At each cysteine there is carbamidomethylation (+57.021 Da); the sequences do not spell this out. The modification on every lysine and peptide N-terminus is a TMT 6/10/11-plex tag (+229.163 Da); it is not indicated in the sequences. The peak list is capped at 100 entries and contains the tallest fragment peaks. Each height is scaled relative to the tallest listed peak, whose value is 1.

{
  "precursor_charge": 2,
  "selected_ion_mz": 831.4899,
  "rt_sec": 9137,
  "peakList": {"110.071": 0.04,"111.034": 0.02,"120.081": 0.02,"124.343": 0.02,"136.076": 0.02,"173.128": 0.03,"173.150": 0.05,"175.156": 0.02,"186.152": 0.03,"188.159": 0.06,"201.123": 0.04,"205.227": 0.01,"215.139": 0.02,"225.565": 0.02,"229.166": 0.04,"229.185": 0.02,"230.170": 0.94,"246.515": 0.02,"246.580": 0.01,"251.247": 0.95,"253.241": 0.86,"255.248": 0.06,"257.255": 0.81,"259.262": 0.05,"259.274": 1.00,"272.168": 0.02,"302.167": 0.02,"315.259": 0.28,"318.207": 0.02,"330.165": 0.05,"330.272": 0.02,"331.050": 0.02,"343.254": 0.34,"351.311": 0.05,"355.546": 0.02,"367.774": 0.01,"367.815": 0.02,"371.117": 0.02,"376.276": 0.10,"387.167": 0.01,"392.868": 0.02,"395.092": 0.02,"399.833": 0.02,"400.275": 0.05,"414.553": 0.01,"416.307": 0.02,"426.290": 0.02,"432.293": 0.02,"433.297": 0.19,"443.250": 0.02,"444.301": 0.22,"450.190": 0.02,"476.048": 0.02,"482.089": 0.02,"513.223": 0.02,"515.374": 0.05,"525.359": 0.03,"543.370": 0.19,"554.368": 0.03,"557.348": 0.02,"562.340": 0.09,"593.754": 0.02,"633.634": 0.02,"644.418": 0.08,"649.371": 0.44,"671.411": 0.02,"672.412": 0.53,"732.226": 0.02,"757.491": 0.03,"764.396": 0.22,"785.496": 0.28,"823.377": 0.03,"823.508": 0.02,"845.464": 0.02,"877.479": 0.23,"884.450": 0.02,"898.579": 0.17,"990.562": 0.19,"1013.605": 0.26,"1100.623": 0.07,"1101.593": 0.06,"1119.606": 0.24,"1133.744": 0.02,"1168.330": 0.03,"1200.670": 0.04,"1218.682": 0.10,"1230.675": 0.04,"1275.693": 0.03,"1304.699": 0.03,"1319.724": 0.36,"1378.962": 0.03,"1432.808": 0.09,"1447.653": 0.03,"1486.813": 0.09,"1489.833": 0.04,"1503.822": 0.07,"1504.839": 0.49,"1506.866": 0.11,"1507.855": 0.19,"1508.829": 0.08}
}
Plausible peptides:
1. ITVELLDSEGK 99%
Mods: only the fixed ones; Formula: C68[13C]8H130N14[15N]2O24; Monoisotopic mass: 1660.9653 Da; Mass error: -0.0 ppm; Matched intensity: 48%; Backbone bonds with an ion: 10 of 10; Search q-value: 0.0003; Precursor neutral mass: 1660.965 Da
Peak labels:
230.170 cleaved tag
315.259 a1
330.165 internal TVE
343.254 b1
376.276 y1
416.307 a2
426.290 b2-H2O
433.297 y2
443.250 internal TVEL
444.301 b2
515.374 a3
525.359 b3-H2O
543.370 b3
562.340 y3
644.418 a4
649.371 y4
672.412 b4
764.396 y5
785.496 b5
877.479 y6
898.579 b6
990.562 y7
1013.605 b7
1101.593 y8-H2O
1119.606 y8
1200.670 y9-H2O
1218.682 y9
1319.724 y10

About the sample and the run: Taxonomy: Mytilus galloprovincialis. Recorded for this sample: run type: fraction series; material: gills; mixed conditions: control, solvent control (acetone) and TDCPP 10 µg/L at 7 and 28 days; extract: high pH reversed-phase peptide fraction; fraction: fraction 4. The digesting enzyme was trypsin. The mass spectrometer used for acquisition was LTQ Orbitrap Elite.